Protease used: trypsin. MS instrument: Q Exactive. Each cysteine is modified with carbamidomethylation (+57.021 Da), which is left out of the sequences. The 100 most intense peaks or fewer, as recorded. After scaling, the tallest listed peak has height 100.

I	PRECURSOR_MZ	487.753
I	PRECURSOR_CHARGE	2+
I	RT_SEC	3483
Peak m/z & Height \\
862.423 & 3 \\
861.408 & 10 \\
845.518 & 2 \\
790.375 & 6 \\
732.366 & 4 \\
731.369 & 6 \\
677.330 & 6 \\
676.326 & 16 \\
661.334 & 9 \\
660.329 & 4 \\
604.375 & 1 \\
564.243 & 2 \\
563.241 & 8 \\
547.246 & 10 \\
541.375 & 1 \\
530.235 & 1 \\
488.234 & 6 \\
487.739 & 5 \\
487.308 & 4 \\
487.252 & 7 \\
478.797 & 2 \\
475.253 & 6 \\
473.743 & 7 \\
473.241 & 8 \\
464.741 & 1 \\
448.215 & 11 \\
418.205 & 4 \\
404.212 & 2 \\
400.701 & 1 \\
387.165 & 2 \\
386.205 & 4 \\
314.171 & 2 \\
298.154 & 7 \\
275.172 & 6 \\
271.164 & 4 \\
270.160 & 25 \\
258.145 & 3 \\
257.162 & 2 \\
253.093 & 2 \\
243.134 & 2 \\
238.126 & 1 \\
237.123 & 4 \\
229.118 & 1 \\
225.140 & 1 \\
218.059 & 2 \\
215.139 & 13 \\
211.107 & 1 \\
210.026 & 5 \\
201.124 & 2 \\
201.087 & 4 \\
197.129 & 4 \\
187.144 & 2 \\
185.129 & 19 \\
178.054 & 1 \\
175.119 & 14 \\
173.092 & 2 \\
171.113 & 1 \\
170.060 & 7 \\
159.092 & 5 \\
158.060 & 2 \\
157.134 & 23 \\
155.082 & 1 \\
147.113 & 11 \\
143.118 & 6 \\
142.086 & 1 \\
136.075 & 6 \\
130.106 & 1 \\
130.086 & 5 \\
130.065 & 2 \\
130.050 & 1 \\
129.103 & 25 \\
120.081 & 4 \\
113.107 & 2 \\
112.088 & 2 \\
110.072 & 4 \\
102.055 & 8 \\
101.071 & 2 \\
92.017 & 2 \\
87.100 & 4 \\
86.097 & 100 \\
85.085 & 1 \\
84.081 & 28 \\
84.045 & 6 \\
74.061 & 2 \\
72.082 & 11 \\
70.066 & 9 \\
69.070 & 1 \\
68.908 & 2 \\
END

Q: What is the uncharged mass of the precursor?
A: 973.491 Da, which is the difference m/z − 1.00728 multiplied by 2.

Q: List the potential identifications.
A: IAEWAEQK
P(correct): 99%
Alternative assignments: n/a

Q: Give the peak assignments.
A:
* 147.11 = y1
* 275.17 = y2
* 404.21 = y3
* 475.25 = y4
* 661.33 = y5
* 790.38 = y6
* 861.41 = y7
* 185.13 = b2
* 314.17 = b3
* 129.10 = y1-H2O
* 130.09 = y1-NH3
* 257.16 = y2-H2O
* 258.15 = y2-NH3
* 386.21 = y3-H2O
* 157.13 = a2
* 173.09 = int(AE-CO)
* 201.09 = int(AE)
* 387.17 = int(AEW)
* 84.05 = imm(E-H2O)
* 84.08 = imm(K-NH3)
* 86.10 = imm(L/I)
* 101.07 = imm(Q)
* 102.06 = imm(E)
* 159.09 = imm(W)
* 85.09 = imm(K-NH3) 13C
* 87.10 = imm(L/I) 13C

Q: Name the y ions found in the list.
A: y1, y2, y3, y4, y5, y6 and y7.

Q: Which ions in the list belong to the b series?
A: b2 and b3.